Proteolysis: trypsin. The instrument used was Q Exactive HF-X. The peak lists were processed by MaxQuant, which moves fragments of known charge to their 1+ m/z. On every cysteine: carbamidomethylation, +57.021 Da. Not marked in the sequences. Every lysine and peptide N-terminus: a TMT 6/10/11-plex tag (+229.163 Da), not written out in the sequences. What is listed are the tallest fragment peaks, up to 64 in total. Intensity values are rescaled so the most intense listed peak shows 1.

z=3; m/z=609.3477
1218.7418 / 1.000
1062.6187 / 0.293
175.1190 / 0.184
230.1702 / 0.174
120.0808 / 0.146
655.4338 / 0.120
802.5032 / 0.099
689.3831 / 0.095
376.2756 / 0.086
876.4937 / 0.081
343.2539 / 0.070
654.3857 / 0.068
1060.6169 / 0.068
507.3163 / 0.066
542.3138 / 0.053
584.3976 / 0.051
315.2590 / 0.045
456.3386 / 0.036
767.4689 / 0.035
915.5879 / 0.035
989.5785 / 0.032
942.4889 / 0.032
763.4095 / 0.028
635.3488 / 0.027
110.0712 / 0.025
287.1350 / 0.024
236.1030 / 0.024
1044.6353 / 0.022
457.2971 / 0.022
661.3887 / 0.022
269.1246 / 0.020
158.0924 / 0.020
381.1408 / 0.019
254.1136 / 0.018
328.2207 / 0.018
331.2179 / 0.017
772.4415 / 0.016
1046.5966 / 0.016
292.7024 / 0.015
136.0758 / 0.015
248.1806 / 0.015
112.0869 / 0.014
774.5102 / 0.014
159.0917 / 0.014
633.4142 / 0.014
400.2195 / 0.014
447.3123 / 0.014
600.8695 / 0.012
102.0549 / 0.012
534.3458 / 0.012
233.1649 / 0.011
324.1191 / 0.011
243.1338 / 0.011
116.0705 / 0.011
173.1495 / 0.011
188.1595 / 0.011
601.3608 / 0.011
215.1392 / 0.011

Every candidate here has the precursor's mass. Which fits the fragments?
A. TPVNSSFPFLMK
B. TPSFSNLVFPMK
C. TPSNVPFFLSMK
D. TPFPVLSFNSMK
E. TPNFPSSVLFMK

E (TPNFPSSVLFMK). How many b and y ions match? 4 for A, 3 for B, 3 for C, 4 for D and 7 for E.

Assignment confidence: 0.99
Marked peaks: 376.2756: y1; 507.3163: y2; 654.3857: y3; 767.4689: y4; 331.2179: b1; 542.3138: b3; 689.3831: b4; 942.4889: b7-H2O; 661.3887: a4; 120.0808: immonium F; 230.1702: cleaved tag